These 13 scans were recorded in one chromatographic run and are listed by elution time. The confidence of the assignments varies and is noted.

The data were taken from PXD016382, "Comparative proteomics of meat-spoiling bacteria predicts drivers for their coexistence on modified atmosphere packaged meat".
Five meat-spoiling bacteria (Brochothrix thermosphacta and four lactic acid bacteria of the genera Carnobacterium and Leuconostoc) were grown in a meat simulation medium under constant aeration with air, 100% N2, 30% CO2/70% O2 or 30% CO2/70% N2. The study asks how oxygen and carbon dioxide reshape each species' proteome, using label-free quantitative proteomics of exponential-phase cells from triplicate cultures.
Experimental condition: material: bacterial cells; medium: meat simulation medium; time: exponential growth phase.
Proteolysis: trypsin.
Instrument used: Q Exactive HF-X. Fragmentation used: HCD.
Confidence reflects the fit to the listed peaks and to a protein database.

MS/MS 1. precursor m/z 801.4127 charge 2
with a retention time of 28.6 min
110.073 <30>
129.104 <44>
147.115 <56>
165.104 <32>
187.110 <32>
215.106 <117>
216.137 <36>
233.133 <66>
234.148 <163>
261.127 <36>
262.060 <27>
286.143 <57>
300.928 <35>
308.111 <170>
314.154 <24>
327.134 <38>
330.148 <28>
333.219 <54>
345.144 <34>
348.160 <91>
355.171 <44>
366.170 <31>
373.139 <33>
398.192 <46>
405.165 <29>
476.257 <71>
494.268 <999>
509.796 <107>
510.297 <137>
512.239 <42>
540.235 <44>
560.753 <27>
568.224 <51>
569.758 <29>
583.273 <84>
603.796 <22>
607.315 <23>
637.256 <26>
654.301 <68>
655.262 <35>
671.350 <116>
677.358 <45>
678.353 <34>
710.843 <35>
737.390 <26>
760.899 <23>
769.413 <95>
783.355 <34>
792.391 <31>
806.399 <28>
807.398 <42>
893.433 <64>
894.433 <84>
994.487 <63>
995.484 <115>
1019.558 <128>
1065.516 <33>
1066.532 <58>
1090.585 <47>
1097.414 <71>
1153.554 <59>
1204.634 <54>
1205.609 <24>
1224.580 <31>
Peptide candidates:
  M[+15.9949]IHNAPNTSSSIVSK, almost certain, 99%
Interpreted peaks: 110.073: immonium H; 129.104: y1-H2O; 147.115: y1; 216.137: y2-H2O; 233.133: a2; 234.148: y2; 261.127: b2; 333.219: y3; 398.192: b3; 512.239: b4; 569.758: b11-H2O^2; 583.273: b5; 671.350: y13^2; 769.413: p-CH4SO^2; 1019.558: y10; 1090.585: y11; 1204.634: y12; 1205.609: b12-CH4SO

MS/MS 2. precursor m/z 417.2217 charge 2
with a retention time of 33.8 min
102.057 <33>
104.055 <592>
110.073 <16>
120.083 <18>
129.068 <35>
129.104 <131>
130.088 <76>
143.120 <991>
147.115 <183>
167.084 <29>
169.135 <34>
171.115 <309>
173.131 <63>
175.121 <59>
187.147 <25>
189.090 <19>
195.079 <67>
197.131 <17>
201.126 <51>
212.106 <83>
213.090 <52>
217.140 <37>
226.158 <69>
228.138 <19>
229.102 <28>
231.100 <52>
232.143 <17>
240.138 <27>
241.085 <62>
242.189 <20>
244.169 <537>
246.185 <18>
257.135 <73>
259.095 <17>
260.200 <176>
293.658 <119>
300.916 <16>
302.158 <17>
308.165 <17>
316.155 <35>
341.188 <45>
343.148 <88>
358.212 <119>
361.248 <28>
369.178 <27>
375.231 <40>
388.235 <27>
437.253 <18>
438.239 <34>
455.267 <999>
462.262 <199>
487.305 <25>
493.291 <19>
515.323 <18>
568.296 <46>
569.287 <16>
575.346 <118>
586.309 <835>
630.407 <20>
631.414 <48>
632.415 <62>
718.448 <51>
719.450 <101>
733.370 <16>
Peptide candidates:
  EELSDLK, highly likely, 90%
Interpreted peaks: 102.057: a1; 129.104: y1-H2O; 130.088: y1-NH3; 147.115: y1; 231.100: a2; 241.085: b2-H2O; 242.189: y2-H2O; 259.095: b2; 260.200: y2; 375.231: y3; 462.262: y4; 575.346: y5

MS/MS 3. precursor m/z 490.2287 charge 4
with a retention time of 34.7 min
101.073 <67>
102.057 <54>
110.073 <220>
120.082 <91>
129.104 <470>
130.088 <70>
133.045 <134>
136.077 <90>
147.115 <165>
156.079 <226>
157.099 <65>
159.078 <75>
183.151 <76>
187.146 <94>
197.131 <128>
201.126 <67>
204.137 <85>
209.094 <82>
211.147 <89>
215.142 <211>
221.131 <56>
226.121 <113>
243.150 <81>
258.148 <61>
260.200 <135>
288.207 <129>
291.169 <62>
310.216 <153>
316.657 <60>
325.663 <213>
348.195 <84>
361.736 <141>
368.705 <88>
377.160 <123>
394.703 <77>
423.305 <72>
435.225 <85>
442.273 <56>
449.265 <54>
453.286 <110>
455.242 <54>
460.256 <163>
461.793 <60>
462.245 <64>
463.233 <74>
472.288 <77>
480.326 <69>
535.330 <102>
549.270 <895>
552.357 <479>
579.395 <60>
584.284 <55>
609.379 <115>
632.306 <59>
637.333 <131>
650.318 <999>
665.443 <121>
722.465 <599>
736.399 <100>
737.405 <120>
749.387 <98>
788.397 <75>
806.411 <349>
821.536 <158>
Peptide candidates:
  LTFHGIC[+57.0215]QEC[+57.0215]QENGKH, highly likely, 90%
Interpreted peaks: 101.073: immonium Q; 102.057: immonium E; 110.073: immonium H; 120.082: immonium F; 133.045: immonium C(cam); 156.079: y1; 187.146: a2; 197.131: b2-H2O; 215.142: b2; 455.242: y4; 584.284: y5
Looks chimeric with: NKPIVIGVTGGSGSGK, charge 3, m/z 490.95; its peaks: 147.115: y1; 204.137: y2; 243.150: b2; 291.169: y3; 435.225: y5; 453.286: b4; 549.270: y7; 552.357: b5; 650.318: y8; 665.443: b6; 722.465: b7; 749.387: y9; 806.411: y10; 821.536: b8

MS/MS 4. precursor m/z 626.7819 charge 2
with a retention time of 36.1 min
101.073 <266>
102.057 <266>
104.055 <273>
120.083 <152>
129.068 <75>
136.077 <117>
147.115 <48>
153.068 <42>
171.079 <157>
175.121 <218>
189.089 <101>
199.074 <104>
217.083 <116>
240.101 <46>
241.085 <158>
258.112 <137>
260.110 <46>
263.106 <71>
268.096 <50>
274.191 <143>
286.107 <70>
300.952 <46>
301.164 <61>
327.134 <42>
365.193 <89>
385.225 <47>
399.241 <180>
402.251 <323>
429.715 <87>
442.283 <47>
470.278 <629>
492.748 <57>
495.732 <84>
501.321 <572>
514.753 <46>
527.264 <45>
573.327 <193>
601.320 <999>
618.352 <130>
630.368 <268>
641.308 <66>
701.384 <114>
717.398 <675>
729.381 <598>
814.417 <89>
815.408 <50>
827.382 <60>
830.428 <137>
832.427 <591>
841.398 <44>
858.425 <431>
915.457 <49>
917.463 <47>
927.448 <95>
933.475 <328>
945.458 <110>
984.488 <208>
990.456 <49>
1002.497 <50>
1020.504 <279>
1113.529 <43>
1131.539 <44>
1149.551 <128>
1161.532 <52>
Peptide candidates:
  FDYWNHQDK, highly likely, 90%
Interpreted peaks: 101.073: immonium Q; 120.083: immonium F; 136.077: immonium Y; 147.115: y1; 263.106: b2; 495.732: y7^2; 527.264: y4; 641.308: y5; 990.456: y7
Looks chimeric with: RLEAMQESTDSEVQVR, charge 3, m/z 626.65; its peaks: 175.121: y1; 274.191: y2; 399.241: b3; 402.251: y3; 470.278: b4; 501.321: y4; 601.320: b5; 630.368: y5; 717.398: y6; 729.381: b6; 832.427: y7; 858.425: b7; 933.475: y8; 945.458: b8; 1020.504: y9; 1149.551: y10; 1161.532: b10

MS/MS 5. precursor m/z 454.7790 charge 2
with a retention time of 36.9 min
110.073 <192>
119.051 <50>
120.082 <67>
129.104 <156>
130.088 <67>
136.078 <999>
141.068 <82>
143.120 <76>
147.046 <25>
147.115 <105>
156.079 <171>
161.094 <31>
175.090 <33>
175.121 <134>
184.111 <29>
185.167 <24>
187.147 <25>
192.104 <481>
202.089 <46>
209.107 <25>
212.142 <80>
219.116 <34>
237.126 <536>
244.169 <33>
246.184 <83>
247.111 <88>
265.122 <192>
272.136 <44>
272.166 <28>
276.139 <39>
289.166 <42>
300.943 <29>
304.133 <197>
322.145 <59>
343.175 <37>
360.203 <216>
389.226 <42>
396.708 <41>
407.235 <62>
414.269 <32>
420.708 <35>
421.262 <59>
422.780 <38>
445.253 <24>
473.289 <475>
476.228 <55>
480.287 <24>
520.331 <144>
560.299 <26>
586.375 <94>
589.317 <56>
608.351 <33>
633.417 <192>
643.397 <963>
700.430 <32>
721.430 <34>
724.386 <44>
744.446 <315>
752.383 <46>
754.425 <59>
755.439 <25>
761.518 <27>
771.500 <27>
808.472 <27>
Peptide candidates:
  M[+15.9949]KLVFVR, highly likely, 90%
Interpreted peaks: 120.082: immonium F; 175.121: y1; 212.142: b2-CH4SO; 276.139: b2; 389.226: b3; 421.262: y3; 422.780: p-CH4SO^2; 520.331: y4; 633.417: y5; 761.518: y6
Looks chimeric with: YTGILANR, charge 2, m/z 454.26; its peaks: 265.122: b2; 289.166: y2; 322.145: b3; 360.203: y3; 473.289: y4; 586.375: y5; 643.397: y6; 744.446: y7

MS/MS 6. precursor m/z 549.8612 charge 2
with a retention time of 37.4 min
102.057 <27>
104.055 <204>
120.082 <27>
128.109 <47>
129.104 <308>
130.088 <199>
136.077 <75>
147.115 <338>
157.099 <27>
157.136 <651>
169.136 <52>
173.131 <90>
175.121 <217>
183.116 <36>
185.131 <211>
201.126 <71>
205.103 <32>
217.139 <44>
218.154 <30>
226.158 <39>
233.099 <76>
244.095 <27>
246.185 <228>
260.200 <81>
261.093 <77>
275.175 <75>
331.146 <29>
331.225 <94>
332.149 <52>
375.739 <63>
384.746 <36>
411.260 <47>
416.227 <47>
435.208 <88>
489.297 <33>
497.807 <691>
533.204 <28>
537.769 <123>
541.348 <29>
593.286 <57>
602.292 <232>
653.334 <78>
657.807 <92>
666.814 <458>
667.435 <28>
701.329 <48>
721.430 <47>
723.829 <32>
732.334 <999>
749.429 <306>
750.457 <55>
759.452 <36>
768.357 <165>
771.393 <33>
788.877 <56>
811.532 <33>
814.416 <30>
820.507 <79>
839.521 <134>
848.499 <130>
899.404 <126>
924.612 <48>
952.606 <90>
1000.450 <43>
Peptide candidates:
  RLVQVATALK, more likely than not, 70%
  RLEKQIAIK, less likely, 15%
More than one peptide fits the precursor and some of the fragments.
Interpreted peaks (best match): 129.104: y1-H2O; 130.088: y1-NH3; 147.115: y1; 260.200: y2; 375.739: b7-H2O^2; 384.746: b7^2; 411.260: b8-H2O^2; 541.348: p-NH3^2; 667.435: b6; 839.521: b8; 924.612: a9; 952.606: b9

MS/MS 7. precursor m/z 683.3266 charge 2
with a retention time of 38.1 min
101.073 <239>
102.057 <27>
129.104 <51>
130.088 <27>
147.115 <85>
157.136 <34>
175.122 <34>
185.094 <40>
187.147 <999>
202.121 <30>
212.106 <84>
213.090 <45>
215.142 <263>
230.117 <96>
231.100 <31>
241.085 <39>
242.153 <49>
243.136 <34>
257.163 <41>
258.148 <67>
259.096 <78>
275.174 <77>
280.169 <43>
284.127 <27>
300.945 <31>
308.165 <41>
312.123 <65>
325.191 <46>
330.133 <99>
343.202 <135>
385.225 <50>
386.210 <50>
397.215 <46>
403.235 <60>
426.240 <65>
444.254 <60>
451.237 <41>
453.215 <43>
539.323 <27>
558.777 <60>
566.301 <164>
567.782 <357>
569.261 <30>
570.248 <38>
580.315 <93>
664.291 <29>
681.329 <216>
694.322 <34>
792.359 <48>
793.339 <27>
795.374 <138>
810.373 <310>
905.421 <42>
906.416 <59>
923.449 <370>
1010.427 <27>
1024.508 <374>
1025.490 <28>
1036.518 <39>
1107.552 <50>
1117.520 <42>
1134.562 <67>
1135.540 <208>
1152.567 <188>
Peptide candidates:
  EEAIQTQDFER, highly likely, 90%
Interpreted peaks: 101.073: immonium Q; 102.057: a1; 175.122: y1; 231.100: a2; 241.085: b2-H2O; 259.096: b2; 312.123: b3-H2O; 330.133: b3; 451.237: y3; 453.215: y7-H2O^2; 694.322: y5; 795.374: y6; 905.421: y7-H2O; 906.416: y7-NH3; 1036.518: y8; 1107.552: y9
Looks chimeric with: TIQTLEDYQQK, charge 2, m/z 683.86; its peaks: 147.115: y1; 215.142: b2; 275.174: y2; 343.202: b3; 403.235: y3; 444.254: b4; 566.301: y4; 681.329: y5; 810.373: y6; 1024.508: y8; 1152.567: y9

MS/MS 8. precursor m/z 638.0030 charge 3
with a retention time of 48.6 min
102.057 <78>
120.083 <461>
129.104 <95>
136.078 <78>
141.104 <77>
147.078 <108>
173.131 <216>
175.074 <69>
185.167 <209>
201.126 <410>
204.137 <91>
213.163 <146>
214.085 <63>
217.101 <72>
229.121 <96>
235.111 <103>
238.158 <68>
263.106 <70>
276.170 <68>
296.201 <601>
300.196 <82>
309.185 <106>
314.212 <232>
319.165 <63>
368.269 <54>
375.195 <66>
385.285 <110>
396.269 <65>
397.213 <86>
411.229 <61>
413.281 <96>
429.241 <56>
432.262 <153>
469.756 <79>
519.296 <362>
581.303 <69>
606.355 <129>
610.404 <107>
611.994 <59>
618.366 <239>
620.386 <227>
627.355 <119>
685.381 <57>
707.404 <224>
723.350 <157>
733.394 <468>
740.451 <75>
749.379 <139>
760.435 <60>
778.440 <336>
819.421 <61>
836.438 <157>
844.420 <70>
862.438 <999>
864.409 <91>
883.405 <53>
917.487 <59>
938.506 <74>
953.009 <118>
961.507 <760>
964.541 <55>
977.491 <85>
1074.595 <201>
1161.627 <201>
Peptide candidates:
  THQLENIVIDPVM[+15.9949]VC[+57.0215]K, highly likely, 90%
Interpreted peaks: 102.057: immonium E; 129.104: y1-H2O; 375.195: y6^2; 685.381: y6-CH4SO; 723.350: b6; 749.379: y6; 819.421: b7-NH3; 836.438: b7; 864.409: y7; 917.487: b8-H2O; 977.491: y8
Looks chimeric with: ISIVEDVSGVTR, charge 2, m/z 637.86; its peaks: 201.126: b2; 276.170: y2; 314.212: b3; 413.281: b4; 432.262: y4; 519.296: y5; 618.366: y6; 733.394: y7; 862.438: y8; 961.507: y9; 1074.595: y10; 1161.627: y11

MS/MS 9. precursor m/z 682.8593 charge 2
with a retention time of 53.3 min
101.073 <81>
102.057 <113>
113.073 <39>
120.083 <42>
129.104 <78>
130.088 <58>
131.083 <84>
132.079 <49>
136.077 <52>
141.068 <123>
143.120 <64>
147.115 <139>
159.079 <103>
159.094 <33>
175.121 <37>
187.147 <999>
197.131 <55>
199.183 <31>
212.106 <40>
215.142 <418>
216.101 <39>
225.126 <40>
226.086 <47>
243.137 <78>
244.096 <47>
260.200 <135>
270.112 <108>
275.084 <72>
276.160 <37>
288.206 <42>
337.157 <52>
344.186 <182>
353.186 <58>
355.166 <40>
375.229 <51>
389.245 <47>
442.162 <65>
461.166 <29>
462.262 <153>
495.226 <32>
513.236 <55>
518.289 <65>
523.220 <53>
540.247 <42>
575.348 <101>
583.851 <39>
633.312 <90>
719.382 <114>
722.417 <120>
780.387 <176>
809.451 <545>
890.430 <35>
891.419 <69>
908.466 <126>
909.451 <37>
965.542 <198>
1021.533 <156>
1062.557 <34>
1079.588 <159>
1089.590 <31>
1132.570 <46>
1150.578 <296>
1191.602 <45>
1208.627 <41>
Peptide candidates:
  TIELQFDELEK, almost certain, 99%
Interpreted peaks: 101.073: immonium Q; 102.057: immonium E; 120.083: immonium F; 129.104: y1-H2O; 130.088: y1-NH3; 147.115: y1; 187.147: a2; 197.131: b2-H2O; 215.142: b2; 225.126: int(IE-H2O); 243.137: int(IE); 276.160: y2; 344.186: b3; 389.245: y3; 518.289: y4; 633.312: y5; 780.387: y6; 890.430: y7-H2O; 891.419: y7-NH3; 1021.533: y8; 1132.570: y9-H2O; 1150.578: y9
Looks chimeric with: GTENGVSFLSDLK, charge 2, m/z 683.85; its peaks: 159.079: b2; 260.200: y2; 375.229: y3; 462.262: y4; 575.348: y5; 722.417: y6; 809.451: y7; 965.542: y9; 1079.588: y10; 1208.627: y11

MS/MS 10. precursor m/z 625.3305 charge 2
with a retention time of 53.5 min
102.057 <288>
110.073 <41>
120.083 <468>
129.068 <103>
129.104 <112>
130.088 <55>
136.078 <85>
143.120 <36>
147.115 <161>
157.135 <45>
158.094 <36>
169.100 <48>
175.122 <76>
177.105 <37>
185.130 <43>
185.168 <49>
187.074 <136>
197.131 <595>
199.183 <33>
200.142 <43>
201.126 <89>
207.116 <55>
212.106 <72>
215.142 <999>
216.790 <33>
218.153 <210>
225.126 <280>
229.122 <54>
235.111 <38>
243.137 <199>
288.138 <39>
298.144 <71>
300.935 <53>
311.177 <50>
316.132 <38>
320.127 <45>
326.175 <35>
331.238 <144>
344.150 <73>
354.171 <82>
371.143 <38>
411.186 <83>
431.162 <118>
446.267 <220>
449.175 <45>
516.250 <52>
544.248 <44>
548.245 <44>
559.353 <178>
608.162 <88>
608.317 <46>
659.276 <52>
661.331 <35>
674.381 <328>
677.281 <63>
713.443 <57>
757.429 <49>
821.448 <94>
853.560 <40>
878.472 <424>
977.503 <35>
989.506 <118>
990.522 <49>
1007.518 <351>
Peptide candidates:
  EIEGFDIDIAK, almost certain, 99%
Interpreted peaks: 102.057: a1; 120.083: immonium F; 129.104: y1-H2O; 130.088: y1-NH3; 147.115: y1; 157.135: int(IA-CO); 185.130: int(IA); 187.074: int(EG); 200.142: y2-H2O; 201.126: y2-NH3; 215.142: a2; 218.153: y2; 225.126: b2-H2O; 229.122: int(DI); 243.137: b2; 320.127: int(GFD); 331.238: y3; 344.150: int(DID); 354.171: b3-H2O; 446.267: y4; 449.175: int(EGFD); 559.353: y5; 674.381: y6; 821.448: y7; 878.472: y8; 989.506: y9-H2O; 1007.518: y9

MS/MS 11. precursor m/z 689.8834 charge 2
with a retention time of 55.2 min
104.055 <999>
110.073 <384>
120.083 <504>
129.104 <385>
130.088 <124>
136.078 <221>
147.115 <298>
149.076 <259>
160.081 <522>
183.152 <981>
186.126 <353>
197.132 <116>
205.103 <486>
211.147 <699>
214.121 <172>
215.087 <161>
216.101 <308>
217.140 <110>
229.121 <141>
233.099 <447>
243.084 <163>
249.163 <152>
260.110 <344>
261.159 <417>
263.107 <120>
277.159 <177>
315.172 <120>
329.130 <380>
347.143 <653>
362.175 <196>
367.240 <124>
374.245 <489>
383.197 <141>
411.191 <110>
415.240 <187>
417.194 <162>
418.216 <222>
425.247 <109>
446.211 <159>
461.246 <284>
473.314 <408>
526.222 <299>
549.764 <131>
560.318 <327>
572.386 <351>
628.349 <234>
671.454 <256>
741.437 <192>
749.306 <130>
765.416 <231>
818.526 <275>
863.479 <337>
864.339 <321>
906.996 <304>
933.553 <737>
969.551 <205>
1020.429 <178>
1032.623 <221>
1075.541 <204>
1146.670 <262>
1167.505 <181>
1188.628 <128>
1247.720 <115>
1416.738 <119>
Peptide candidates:
  MTNVDFVVVLNK, almost certain, 99%
Interpreted peaks: 104.055: immonium M; 120.083: immonium F; 129.104: y1-H2O; 130.088: y1-NH3; 147.115: y1; 186.126: int(NV-CO); 205.103: a2; 214.121: int(NV); 215.087: b2-H2O; 216.101: int(TN); 233.099: b2; 261.159: y2; 263.107: int(DF); 315.172: int(TNV); 329.130: b3-H2O; 347.143: b3; 362.175: int(VDF); 374.245: y3; 418.216: a4; 446.211: b4; 461.246: int(VDFV); 473.314: y4; 572.386: y5; 671.454: y6; 818.526: y7; 933.553: y8; 1032.623: y9; 1146.670: y10; 1247.720: y11

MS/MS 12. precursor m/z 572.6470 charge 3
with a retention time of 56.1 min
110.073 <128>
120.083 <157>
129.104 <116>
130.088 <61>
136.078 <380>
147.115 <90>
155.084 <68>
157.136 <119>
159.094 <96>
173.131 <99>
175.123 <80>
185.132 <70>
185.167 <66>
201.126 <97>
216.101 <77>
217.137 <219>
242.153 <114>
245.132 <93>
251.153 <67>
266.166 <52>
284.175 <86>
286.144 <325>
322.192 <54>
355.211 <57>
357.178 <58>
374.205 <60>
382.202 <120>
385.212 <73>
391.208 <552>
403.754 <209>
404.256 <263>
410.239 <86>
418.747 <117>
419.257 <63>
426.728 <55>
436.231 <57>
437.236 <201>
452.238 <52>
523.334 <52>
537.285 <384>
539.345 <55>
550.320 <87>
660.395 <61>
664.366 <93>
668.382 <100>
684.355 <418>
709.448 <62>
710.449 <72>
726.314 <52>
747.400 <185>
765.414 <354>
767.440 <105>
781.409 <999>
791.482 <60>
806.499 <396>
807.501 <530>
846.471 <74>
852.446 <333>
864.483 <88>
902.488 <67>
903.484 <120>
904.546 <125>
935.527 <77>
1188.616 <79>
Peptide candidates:
  WIHINTVAPFTNFR, almost certain, 99%
Interpreted peaks: 110.073: immonium H; 120.083: immonium F; 159.094: immonium W; 173.131: int(TV-CO); 175.123: y1; 201.126: int(TV); 216.101: int(NT); 217.137: int(PF-CO); 245.132: int(PF); 251.153: int(IH); 322.192: y2; 374.205: b6-H2O^2; 382.202: y6-H2O^2; 391.208: y6^2; 426.728: y7^2; 436.231: y3; 437.236: b3; 537.285: y4; 550.320: b4; 664.366: b5; 684.355: y5; 747.400: b6-H2O; 765.414: b6; 781.409: y6; 846.471: b7-H2O; 852.446: y7; 864.483: b7; 935.527: b8

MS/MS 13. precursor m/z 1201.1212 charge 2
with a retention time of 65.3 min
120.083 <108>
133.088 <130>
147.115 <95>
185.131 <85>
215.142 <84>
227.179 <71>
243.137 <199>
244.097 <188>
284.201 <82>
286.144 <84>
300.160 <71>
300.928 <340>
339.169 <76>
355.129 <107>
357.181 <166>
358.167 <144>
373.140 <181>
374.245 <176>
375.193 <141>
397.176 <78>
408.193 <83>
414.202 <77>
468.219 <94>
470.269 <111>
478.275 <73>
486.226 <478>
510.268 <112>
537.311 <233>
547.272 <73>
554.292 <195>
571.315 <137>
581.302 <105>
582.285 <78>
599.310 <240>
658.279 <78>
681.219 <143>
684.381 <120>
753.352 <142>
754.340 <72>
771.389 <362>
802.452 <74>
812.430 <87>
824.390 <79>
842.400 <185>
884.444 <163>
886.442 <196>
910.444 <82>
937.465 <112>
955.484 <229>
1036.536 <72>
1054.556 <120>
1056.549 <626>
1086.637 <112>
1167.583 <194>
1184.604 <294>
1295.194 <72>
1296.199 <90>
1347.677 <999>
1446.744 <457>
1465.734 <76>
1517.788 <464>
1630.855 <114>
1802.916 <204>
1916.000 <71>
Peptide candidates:
  IEDQLGDLAVYQGLDSFYNLK, almost certain, 99%
Interpreted peaks: 120.083: immonium F; 147.115: y1; 185.131: int(LA); 215.142: a2; 243.137: b2; 244.097: int(DQ); 284.201: int(LAV); 286.144: int(LGD); 300.160: int(DLA); 355.129: int(EDQ-H2O); 357.181: int(DQL); 358.167: b3; 373.140: int(EDQ); 374.245: y3; 414.202: int(DQLG); 468.219: b4-H2O; 486.226: b4; 537.311: y4; 571.315: a5; 581.302: b5-H2O; 582.285: b5-NH3; 599.310: b5; 684.381: y5; 753.352: b7-H2O; 754.340: b7-NH3; 884.444: b8; 886.442: y7; 937.465: b9-H2O; 955.484: b9; 1036.536: b10-H2O; 1054.556: b10; 1056.549: y9; 1167.583: y10-NH3; 1184.604: y10; 1347.677: y11; 1446.744: y12; 1517.788: y13; 1630.855: y14; 1802.916: y16; 1916.000: y17